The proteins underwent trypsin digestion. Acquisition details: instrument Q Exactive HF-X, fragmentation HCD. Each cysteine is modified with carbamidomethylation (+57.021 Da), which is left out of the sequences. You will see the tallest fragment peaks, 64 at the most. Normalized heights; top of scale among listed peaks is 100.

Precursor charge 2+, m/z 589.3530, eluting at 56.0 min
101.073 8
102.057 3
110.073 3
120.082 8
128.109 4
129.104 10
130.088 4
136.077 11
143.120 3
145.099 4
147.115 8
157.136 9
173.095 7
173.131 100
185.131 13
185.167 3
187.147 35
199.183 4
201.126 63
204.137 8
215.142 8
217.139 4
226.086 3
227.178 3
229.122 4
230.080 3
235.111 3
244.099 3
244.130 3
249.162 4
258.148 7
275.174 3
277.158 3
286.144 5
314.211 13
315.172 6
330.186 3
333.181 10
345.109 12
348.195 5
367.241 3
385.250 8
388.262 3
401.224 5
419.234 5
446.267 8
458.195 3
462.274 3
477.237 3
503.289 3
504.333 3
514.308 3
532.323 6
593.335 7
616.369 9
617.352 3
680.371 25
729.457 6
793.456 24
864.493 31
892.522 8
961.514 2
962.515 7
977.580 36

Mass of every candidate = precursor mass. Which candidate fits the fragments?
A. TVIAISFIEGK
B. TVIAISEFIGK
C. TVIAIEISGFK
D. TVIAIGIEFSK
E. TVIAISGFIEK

A, which is TVIAISFIEGK.

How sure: secure, 99%
Interpreted peaks: 147.115 [y1]; 204.137 [y2]; 333.181 [y3]; 446.267 [y4]; 593.335 [y5]; 680.371 [y6]; 793.456 [y7]; 864.493 [y8]; 977.580 [y9]; 201.126 [b2]; 314.211 [b3]; 385.250 [b4]; 129.104 [y1-H2O]; 130.088 [y1-NH3]; 315.172 [y3-H2O]; 367.241 [b4-H2O]; 173.131 [a2]; 157.136 [internal IA-CO]; 185.131 [internal IA]; 235.111 [internal SF]; 330.186 [internal ISF-H2O]; 348.195 [internal ISF]; 419.234 [internal AISF]; 477.237 [internal SFIE]; 102.057 [Imm-E]; 120.082 [Imm-F]